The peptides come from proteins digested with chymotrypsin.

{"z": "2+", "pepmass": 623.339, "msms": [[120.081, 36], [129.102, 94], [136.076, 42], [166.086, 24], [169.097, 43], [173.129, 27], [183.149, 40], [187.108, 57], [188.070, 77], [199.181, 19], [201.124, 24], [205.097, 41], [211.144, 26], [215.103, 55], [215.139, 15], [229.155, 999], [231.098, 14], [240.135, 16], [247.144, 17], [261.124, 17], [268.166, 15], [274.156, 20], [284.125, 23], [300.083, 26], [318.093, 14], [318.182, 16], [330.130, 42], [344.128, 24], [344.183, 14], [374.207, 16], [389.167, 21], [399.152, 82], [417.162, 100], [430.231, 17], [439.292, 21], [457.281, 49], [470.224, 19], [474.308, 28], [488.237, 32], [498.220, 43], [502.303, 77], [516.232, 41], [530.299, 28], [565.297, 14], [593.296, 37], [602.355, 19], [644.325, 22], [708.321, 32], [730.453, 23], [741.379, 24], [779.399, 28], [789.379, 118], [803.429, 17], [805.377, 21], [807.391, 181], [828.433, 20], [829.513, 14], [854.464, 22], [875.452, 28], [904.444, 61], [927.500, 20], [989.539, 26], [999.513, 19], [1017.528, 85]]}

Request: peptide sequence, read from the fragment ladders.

The neutral mass is 1244.663 Da for the 2+ precursor at m/z 623.339.

y ions read from the C-terminal end; the starting point is water plus a proton (19.018):
y2 229.155: +210.137 = a gap, perhaps L/I + P
y4 439.292: +210.137 = a gap, perhaps L/I + P
y5 602.355: +163.063 = Y
y6 730.453: +128.098 = K
y7 829.513: +99.060 = V
Gap from the last y ion to MH+: 416.16 = a stretch that the mass alone does not identify

From the N-terminus, the b series, with one proton (1.007) as its origin:
b2 215.103: +214.096 = a gap, perhaps D + V
b3 330.130: +115.027 = D
b4 417.162: +87.032 = S
b5 516.232: +99.070 = V
b6 644.325: +128.093 = K
b7 807.391: +163.066 = Y
b8 904.444: +97.053 = P
b9 1017.528: +113.084 = L/I
Subtract the last b ion from the whole peptide (MH+, less water): 210.13 = a gap, perhaps L/I + P

Partial sequence: [214.096]DSVKYPL[210.137]. Leu and Ile weigh the same, so both are written L.

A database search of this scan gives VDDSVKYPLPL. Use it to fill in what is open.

VD accounts for the 214.096 gap (calc. 214.095).
PL accounts for the 210.137 gap (calc. 210.137).
Its calculated mass is 1244.665 Da, and the precursor gives 1244.663.

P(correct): 0.99
Annotation: [(229.155, "y2"), (439.292, "y4"), (602.355, "y5"), (730.453, "y6"), (829.513, "y7"), (215.103, "b2"), (330.130, "b3"), (417.162, "b4"), (516.232, "b5"), (644.325, "b6"), (807.391, "b7"), (904.444, "b8"), (1017.528, "b9"), (211.144, "y2-18"), (565.297, "y10-17^2+"), (399.152, "b4-18"), (498.220, "b5-18"), (789.379, "b7-18"), (999.513, "b9-18"), (187.108, "a2"), (389.167, "a4"), (488.237, "a5"), (779.399, "a7"), (261.124, "int. YP"), (300.083, "int. DDS-18"), (318.093, "int. DDS"), (374.207, "int. YPL"), (430.231, "int. DSVK"), (502.303, "int. KYPL"), (136.076, "imm. Y")]